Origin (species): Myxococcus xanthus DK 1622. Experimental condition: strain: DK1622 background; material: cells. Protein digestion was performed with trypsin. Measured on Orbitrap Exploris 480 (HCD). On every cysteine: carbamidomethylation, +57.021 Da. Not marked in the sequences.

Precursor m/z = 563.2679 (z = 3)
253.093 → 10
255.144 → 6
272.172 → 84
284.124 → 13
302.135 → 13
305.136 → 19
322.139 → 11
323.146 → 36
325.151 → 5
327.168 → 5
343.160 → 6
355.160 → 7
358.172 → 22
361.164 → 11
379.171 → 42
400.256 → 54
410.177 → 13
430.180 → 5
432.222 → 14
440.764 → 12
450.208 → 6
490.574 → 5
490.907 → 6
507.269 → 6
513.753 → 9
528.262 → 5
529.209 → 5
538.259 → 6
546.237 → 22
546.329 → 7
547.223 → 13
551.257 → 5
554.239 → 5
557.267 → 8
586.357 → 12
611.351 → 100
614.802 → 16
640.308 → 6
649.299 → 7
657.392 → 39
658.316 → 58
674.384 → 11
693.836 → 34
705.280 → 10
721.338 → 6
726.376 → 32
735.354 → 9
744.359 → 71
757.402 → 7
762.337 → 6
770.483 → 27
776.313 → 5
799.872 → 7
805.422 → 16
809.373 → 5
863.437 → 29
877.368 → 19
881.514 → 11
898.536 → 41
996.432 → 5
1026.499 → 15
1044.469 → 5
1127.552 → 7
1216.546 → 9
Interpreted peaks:
272.17 → y2 +PR
611.35 → y5 +PLE
726.38 → y6 +D
863.44 → y7 +H
432.22 → y7^2
1026.50 → y8 +Y
513.75 → y8^2
1127.55 → y9 +T
614.80 → y10^2 +T
658.32 → y11^2 +S
693.84 → y12^2 +A
744.36 → y13^2 +T
302.14 → b3 +AET
255.14 → y2-NH3
735.35 → y13-H2O^2
799.87 → y14-H2O^2
284.12 → b3-H2O
355.16 → b4-H2O
557.27 → precursor-H2O^3
253.09 → int. HD
Putative IDs:
- AETASTTYHDPLEPR | high
Modified residues: none; Intensity explained: 48%; Bond coverage: 10 of 14; Precursor neutral mass: 1686.782 Da; Residues whose order the peaks leave open: A1-E2, P11-E13, P14-R15